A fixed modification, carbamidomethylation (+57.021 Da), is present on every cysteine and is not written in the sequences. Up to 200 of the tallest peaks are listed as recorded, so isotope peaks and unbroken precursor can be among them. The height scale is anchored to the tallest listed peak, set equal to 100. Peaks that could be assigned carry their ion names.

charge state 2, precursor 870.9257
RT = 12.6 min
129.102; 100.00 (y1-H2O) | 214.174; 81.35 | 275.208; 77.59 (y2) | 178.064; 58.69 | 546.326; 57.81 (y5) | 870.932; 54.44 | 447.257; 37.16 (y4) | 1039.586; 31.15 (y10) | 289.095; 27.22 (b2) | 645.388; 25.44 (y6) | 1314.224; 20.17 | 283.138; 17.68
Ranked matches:
- CQGGNNAGHTVVVGDKK	0.90
Modifications: only the fixed ones
Precursor error: -0.3 ppm
Share of listed intensity explained: 61%
Backbone bonds with an ion: 6 of 16
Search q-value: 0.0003
Neutral mass: 1739.837 Da

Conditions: The biological source of the sample is Dreissena polymorpha. The digestion used trypsin. Acquisition instrument: Q Exactive.